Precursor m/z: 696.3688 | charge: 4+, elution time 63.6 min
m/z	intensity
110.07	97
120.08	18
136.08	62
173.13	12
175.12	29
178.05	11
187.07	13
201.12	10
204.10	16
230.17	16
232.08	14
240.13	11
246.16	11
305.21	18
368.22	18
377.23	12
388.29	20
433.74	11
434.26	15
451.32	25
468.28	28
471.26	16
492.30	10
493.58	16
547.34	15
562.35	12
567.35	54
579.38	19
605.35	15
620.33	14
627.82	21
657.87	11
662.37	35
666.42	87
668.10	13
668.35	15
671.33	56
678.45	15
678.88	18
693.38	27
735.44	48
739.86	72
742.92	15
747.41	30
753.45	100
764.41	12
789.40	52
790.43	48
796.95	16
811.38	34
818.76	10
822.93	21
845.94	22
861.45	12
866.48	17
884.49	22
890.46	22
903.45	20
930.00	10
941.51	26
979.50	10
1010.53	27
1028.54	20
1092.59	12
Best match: ISGASEK[TMTpro]DIVHSGLAYTMERSAR (near certain)
Molecular formula: C112[13C]7H197N33[15N]2O39S
Calculated monoisotopic mass: 2781.4404 Da
Bonds covered: 11 of 22
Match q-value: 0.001
Protein: Glutamate dehydrogenase 1, mitochondrial (Glud1, P26443)
Precursor neutral mass: 2781.446 Da
Order taken from the database: G3-A4, S5-K7, G13-S21
Peak annotations: 175.12 is y1; 246.16 is y2; 627.82 is y11^2+; 671.33 is y12^2+; 739.86 is y13^2+; 493.58 is y13^3+; 789.40 is y14^2+; 845.94 is y15^2+; 903.45 is y16^2+; 818.76 is y19^3+; 861.45 is y21^3+; 890.46 is y22^3+; 668.10 is y22^4+; 201.12 is b2; 1092.59 is b8; 240.13 is b3-H2O; 173.13 is a2; 764.41 is internal SEK[TMTpro]D; 110.07 is H immonium; 136.08 is Y immonium; 305.21 is intact tag; 668.35 is y22^4+ iso1

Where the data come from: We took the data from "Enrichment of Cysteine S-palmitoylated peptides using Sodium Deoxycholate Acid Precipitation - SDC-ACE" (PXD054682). Species listed for the study: Acyrthosiphon pisum and Mus musculus. The study introduces SDC-ACE, an enrichment method for S-palmitoylated peptides based on their co-precipitation with sodium deoxycholate under acidic conditions. It is applied to mouse brain, to six mouse tissues compared by TMTpro labelling, and to brains of diabetic db/db mice versus wild type. Conditions of this sample: material: tissue membrane protein fraction (pooled TMT mix of six tissues); tmt channels: kidney, heart, brain, liver, brown adipose tissue, white adipose tissue (2 replicates each), tissue mixture; extract: SDC-ACE enriched de-palmitoylated peptides; method: TMTpro labelling, high pH RP fractionation, Orbitrap Exploris 480, HCD; fraction: high pH fraction 04. Proteins were subjected to digestion with trypsin. Fragmentation type: HCD.